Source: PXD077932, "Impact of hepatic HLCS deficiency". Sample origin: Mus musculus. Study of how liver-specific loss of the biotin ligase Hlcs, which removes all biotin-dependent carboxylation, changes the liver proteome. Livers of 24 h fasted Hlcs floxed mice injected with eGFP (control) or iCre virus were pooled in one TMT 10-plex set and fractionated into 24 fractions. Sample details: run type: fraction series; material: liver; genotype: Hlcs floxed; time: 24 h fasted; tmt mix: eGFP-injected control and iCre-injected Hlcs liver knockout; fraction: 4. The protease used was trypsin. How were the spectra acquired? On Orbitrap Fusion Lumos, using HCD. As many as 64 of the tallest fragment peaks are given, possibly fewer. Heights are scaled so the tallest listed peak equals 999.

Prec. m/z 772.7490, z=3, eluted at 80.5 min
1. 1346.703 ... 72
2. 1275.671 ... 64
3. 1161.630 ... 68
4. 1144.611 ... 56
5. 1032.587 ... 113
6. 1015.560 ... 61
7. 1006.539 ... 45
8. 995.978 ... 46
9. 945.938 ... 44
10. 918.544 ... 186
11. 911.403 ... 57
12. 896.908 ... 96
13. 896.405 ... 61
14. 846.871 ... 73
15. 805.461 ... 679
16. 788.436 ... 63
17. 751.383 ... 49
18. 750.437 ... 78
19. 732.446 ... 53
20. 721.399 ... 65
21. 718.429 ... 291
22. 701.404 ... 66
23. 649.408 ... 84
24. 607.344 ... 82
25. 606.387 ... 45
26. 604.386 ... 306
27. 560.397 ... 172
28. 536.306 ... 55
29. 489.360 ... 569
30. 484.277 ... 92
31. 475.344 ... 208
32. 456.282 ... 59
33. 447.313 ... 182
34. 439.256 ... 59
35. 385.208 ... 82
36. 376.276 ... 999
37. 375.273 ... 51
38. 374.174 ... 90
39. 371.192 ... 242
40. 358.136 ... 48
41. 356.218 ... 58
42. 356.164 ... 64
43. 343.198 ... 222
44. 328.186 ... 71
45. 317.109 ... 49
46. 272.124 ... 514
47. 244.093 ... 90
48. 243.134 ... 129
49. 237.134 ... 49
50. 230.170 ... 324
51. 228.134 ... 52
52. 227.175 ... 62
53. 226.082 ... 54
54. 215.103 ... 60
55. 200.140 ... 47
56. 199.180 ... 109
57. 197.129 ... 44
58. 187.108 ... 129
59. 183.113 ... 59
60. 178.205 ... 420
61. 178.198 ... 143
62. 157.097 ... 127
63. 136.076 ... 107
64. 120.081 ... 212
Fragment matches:
376.276,y1+
805.461,y5+
489.360,y2+
272.124,b3+
230.170,tag ion
604.386,y3+
718.429,y4+
371.192,b4+
343.198,a4+
918.544,y6+
243.134,internal-IE
187.108,internal-VD-CO
157.097,b2+
1032.587,y7+
199.180,internal-II-CO
484.277,b5+
244.093,internal-NE
374.174,internal-IEM
1346.703,y10+
328.186,internal-DVI
1161.630,y8+
701.404,y4-NH3+
721.399,y11-H2O++
1275.671,y9+
356.164,internal-IEM-H2O
788.436,y5-NH3+
227.175,internal-II
1015.560,y7-NH3+
215.103,internal-VD
456.282,a5+
356.218,internal-IIE
1144.611,y8-NH3+
226.082,internal-NE-H2O
228.134,internal-NL
317.109,internal-SND
358.136,internal-NEN
200.140,internal-NL-CO
Possible sequences:
1. GVDVIIEMLANENLSNDLK(tmt) (very high)
Mods: a TMT 6/10/11-plex tag on K19
Molecular formula: C97[13C]4H171N24[15N]O34S
Precursor error: +0.3 ppm
Share of listed intensity explained: 71%
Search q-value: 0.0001
From protein: Quinone oxidoreductase (Cryz, P47199)
Position in protein: 219-237
Observed mass: 2315.225 Da
Order taken from the database: G1-V2, I6-L9